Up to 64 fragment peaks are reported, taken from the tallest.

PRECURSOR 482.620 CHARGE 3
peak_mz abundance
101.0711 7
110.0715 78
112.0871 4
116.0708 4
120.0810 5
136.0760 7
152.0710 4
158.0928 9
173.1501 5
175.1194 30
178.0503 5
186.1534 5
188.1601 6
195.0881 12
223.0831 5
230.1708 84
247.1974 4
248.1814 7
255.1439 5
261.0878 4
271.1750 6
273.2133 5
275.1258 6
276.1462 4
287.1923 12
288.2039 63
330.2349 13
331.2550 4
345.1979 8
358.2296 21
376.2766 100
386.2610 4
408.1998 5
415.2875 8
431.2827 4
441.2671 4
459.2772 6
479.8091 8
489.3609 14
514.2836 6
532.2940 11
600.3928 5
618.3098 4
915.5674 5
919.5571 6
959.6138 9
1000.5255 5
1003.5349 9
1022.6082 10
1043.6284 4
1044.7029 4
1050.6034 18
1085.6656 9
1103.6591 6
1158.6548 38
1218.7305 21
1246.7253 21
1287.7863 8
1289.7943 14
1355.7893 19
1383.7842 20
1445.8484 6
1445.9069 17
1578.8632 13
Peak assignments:
175.1194  y1
288.2039  y2
345.1979  b1
915.5674  b4
1043.6284  b6
1158.6548  b7
158.0928  y1-NH3
271.1750  y2-NH3
1445.8484  prec
112.0871  Imm-R-NH3
230.1708  whole tag
Candidate: (tmt)-DVK(tmt)NAGDLR (confidence 99%)
Modified residues: a TMT 6/10/11-plex tag on the N-terminus and a TMT 6/10/11-plex tag on K3; Elemental formula: C56[13C]8H110N16[15N]2O19; Theoretical neutral mass: 1444.8404 Da; Intensity explained: 30%; Backbone bonds with an ion: 5 of 8; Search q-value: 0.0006; Observed mass: 1444.838 Da

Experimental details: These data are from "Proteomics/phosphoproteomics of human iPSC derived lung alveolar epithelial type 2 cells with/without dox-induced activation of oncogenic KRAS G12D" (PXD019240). organism=Homo sapiens. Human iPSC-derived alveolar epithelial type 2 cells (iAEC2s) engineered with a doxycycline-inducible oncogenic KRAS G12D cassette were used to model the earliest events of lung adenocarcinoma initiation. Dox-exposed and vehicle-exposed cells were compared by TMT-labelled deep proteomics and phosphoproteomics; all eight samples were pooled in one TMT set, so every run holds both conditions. Conditions of this sample: strain: iPSC line with NKX2-1 GFP and SFTPC tdTomato reporters; material: iPSC-derived alveolar epithelial type 2 cells; genotype: doxycycline-inducible KRAS G12D in AAVS1; extract: whole proteome; tmt mix: doxycycline vs vehicle. The digest was prepared with trypsin. Data acquired on Q Exactive HF-X. Peaks come from MaxQuant's processed lists, in which most multiply charged fragments are given as 1+.